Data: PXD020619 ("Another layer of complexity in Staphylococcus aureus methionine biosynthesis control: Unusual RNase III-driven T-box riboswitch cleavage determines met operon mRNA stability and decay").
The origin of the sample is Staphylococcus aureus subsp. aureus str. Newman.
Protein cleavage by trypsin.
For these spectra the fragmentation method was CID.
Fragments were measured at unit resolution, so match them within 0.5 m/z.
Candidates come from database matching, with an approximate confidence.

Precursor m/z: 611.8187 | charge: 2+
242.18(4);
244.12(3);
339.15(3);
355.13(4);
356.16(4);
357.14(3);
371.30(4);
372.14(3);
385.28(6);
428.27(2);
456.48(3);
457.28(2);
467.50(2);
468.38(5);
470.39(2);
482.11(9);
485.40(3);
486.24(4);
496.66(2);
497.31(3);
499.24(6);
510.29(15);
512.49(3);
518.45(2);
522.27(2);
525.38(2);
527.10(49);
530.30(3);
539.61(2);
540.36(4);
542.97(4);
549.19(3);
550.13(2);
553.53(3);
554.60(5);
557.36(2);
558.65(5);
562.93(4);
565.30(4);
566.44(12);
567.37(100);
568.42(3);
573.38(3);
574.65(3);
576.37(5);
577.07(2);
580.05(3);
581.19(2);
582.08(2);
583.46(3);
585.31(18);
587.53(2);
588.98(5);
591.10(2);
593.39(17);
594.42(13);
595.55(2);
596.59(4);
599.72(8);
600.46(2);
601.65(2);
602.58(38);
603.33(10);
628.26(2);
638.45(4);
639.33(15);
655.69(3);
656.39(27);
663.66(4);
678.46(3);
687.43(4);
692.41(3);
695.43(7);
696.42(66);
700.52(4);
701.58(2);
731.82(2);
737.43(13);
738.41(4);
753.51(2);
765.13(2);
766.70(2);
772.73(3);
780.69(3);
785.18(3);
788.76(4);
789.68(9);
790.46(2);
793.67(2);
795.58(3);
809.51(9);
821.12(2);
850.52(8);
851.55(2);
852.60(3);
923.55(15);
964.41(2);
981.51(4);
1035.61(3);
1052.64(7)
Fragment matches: y2 +GR[Label:13C(6)15N(4)] (242.18), y3 +E (371.30), y4 +V (470.39), y5 +P (567.37), y6 +E (696.42), y7 +L (809.51), y8 +N (923.55), y9 +E (1052.64), y9^2 (527.10), b6 (656.39), b7 +P (753.51), b8 +V (852.60), b9 +E (981.51), b5-NH3 (510.29), b6-H2O (638.45), b6-NH3 (639.33), prec-H2O^2 (602.58), y5 13C (568.42)
Proposed sequence: AVENLEPVEGR[Label:13C(6)15N(4)]
How sure: very strong, 99%
Elemental formula: C45[13C]6H85N11[15N]4O19; Monoisotopic mass: 1221.6229 Da; Precursor error: -0.0 ppm; Backbone bonds with an ion: 8 of 10